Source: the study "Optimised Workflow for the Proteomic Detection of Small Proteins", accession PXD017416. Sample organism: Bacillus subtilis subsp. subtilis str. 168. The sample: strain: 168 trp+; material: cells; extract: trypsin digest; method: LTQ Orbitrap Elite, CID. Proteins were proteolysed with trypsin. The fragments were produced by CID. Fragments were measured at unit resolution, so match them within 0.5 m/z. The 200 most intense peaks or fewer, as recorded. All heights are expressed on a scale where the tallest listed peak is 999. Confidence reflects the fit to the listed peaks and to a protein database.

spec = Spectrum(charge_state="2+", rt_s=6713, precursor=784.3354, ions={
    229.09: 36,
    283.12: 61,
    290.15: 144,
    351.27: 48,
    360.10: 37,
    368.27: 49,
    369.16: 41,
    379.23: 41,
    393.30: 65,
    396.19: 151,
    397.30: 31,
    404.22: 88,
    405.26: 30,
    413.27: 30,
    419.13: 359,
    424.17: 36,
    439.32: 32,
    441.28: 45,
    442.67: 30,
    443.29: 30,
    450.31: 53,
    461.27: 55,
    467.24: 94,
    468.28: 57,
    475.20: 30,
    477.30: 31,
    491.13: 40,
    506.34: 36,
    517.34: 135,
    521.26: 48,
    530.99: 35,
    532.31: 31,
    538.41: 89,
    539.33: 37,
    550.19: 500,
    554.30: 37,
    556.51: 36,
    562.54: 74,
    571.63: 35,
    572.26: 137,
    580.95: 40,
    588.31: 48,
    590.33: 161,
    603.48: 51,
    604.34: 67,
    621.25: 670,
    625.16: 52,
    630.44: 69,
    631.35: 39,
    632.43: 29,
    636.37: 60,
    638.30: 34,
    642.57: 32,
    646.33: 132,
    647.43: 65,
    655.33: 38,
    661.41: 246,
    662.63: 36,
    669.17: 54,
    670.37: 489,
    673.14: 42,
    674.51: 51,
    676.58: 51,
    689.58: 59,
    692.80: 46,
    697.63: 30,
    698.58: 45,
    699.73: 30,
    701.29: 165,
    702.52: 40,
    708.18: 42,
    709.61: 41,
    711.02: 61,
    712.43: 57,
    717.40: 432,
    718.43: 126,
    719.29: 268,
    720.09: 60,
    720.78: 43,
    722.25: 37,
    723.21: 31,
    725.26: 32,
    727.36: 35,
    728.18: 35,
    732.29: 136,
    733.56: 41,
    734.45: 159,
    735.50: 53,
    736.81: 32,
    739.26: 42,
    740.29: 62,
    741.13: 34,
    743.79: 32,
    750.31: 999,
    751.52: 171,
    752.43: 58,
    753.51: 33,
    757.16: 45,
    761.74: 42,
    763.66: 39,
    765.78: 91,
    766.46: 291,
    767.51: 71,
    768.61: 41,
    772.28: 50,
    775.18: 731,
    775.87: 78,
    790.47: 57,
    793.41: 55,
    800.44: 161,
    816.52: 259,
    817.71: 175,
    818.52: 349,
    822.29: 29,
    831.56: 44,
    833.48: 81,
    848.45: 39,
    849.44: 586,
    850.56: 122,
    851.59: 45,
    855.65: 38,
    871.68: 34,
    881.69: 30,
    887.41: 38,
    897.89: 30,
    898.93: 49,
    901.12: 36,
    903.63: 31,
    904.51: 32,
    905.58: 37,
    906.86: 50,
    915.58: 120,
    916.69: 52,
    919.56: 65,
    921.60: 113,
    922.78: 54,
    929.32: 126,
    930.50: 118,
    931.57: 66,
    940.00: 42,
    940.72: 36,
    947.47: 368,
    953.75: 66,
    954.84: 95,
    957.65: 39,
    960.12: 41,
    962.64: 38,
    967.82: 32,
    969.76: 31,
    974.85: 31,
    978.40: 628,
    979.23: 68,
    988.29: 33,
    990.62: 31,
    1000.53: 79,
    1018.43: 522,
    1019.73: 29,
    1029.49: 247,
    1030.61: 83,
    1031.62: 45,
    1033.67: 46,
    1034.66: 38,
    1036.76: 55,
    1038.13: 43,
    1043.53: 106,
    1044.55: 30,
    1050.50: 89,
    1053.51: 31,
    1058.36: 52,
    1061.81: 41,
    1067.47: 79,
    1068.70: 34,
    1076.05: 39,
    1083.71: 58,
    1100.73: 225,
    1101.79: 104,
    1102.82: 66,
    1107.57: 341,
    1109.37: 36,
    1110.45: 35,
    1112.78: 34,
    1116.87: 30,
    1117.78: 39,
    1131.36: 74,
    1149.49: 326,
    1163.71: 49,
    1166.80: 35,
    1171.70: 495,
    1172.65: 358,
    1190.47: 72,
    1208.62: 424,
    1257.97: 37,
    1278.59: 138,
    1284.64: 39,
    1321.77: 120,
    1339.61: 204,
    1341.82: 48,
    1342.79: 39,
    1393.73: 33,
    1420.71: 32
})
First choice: DIMTEEVEAMEDR
Est. probability: 99%
Next best: none in contention
Molecular formula: C62H102N16O27S2
Calculated mass: 1566.6542 Da
Share of listed intensity explained: 46%
Cleavages seen: 10 of 12
Source protein: Motility protein A (motA, P28611)
Location: 127-139
Precursor neutral mass: 1566.656 Da
Order taken from the database: D1-I2, D12-R13
Explained peaks: b2 = 229.09; y2 = 290.15; b3 = 360.10; y3 = 419.13; b4-H2O = 443.29; b4 = 461.27; y4 = 550.19; b5-H2O = 572.26; b5 = 590.33; y5 = 621.25; y11-H2O++ = 661.41; y11++ = 670.37; b6-H2O = 701.29; b6 = 719.29; b6 isotope = 720.09; y6-H2O = 732.29; y6 = 750.31; p-H2O++ = 775.18; b7-H2O = 800.44; y7 = 849.44; y7 isotope = 850.56; b8-H2O = 929.32; b8 = 947.47; y8 = 978.40; y8 isotope = 979.23; b9 = 1018.43; y9 = 1107.57; b10 = 1149.49; y10-H2O = 1190.47; y10 = 1208.62; b11 = 1278.59; y11 = 1339.61